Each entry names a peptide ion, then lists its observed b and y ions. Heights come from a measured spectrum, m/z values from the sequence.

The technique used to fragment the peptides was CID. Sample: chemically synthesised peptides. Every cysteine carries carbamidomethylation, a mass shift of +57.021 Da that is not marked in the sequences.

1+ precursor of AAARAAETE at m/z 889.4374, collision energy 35
370.220,190 b4; 441.257,70 b5; 512.294,140 b6; 520.225,20 y5; 641.337,1000 b7; 676.326,60 y6;
742.384,440 b8; 747.363,110 y7; 818.400,30 y8

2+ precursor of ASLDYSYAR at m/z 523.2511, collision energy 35
159.076,69 b2; 175.119,46 y1; 246.156,103 y2; 272.160,46 b3; 387.187,437 b4; 409.219,241 y3;
444.217,1000 y7^2+; 487.733,195 y8^2+; 496.251,667 y4; 550.251,241 b5; 637.283,69 b6; 659.315,689 y5;
774.342,919 y6; 800.346,34 b7; 871.383,57 b8; 887.426,448 y7; 974.458,23 y8

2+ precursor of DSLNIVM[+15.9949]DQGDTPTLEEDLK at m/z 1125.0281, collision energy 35
375.224,30 y3; 430.193,30 b4; 504.266,110 y4; 543.277,100 b5; 633.309,240 y5; 642.346,80 b6;
746.393,120 y6; 789.381,90 b7; 804.359,20 y14^2+; 847.441,20 y7; 853.893,40 y15^2+; 904.408,80 b8;
910.435,30 y16^2+; 944.494,1000 y8; 967.457,120 y17^2+; 1023.999,80 y18^2+; 1032.467,170 b9; 1045.541,380 y9;
1067.515,30 y19^2+; 1089.488,90 b10; 1160.568,110 y10; 1204.515,160 b11; 1217.590,480 y11; 1305.563,440 b12;
1345.648,110 y12; 1402.615,10 b13; 1460.675,260 y13; 1503.663,40 b14; 1607.710,370 y14; 1616.747,120 b15;
1706.779,280 y15; 1745.790,70 b16; 1819.863,30 y16; 1874.832,40 b17; 1989.859,40 b18

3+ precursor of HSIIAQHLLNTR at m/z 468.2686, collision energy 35
175.119,10 y1; 195.608,20 y3^2+; 225.098,110 b2; 226.137,10 b4^2+; 261.655,10 b5^2+; 276.167,30 y2;
308.692,10 y5^2+; 338.182,30 b3; 377.222,340 y6^2+; 390.210,170 y3; 394.214,750 b7^2+; 451.266,580 b4;
476.770,80 y8^2+; 503.294,1000 y4; 507.298,80 b9^2+; 522.303,70 b5; 533.312,120 y9^2+; 564.320,40 b10^2+;
589.854,280 y10^2+; 614.844,10 b11^2+; 616.378,730 y5; 633.370,900 y11^2+; 650.362,330 b6; 753.437,200 y6;
787.421,50 b7; 881.495,20 y7; 952.532,30 y8

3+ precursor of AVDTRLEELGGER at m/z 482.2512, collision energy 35
171.113,60 b2; 266.148,20 y5^2+; 361.183,80 y3; 393.211,40 b7^2+; 418.204,280 y4; 451.733,20 y8^2+;
457.733,80 b8^2+; 514.275,190 b9^2+; 531.289,40 y5; 542.785,70 b10^2+; 543.289,70 b5; 580.307,50 y10^2+;
637.820,1000 y11^2+; 660.331,40 y6; 687.355,20 y12^2+; 785.415,20 b7; 914.458,50 b8